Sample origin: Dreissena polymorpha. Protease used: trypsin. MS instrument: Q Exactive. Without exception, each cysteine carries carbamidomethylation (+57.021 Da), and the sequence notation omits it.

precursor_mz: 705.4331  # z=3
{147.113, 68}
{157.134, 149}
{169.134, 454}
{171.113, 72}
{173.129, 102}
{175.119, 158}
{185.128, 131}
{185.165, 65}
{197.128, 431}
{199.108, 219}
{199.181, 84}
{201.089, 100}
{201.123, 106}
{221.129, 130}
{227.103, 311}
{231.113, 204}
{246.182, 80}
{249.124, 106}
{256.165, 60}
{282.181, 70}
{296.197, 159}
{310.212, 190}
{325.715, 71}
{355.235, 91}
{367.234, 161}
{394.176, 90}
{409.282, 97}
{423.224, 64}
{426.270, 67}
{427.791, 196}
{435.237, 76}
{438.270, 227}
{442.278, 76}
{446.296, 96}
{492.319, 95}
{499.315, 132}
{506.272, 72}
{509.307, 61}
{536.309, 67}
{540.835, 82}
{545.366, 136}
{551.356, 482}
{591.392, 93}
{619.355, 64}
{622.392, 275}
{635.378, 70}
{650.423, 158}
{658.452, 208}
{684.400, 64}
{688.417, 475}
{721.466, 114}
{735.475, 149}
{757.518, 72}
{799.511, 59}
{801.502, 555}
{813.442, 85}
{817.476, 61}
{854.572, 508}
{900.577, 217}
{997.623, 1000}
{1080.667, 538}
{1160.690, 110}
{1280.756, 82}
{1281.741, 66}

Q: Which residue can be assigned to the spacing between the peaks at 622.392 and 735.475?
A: The difference is 113.083, which corresponds to leucine or isoleucine (L/I), residue mass 113.084.

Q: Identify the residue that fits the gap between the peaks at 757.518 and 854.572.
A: Gap: 97.054 | Match: proline (P) | Residue mass: 97.053

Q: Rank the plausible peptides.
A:
1. IAPVVAALVAEPEPVIVTVVK - 99%

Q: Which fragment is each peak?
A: [(147.113, "y1"), (157.134, "a2"), (173.129, "y3^2"), (185.128, "b2"), (246.182, "y2"), (256.165, "internal AAL"), (282.181, "b3"), (296.197, "internal PVV"), (310.212, "internal PVI"), (355.235, "internal VAAL"), (367.234, "internal APVV"), (409.282, "internal PVIV"), (423.224, "internal PEPV"), (427.791, "y8^2"), (438.270, "internal PVVAA"), (446.296, "y4"), (536.309, "internal PEPVI"), (540.835, "y10^2"), (545.366, "y5"), (551.356, "b6"), (622.392, "b7"), (635.378, "internal PEPVIV"), (658.452, "y6"), (735.475, "b8"), (757.518, "y7"), (854.572, "y8"), (1080.667, "y10"), (1280.756, "y12")]

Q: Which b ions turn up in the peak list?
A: b2, b3, b6, b7 and b8.

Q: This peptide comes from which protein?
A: FHA domain-containing protein (DPMN_065973, A0A9D3YWY0), residues 1778 to 1798.

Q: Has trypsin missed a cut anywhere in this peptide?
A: No.

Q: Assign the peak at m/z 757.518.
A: m/z 757.518, ion y7, the last 7 residues (VIVTVVK), charge 1+.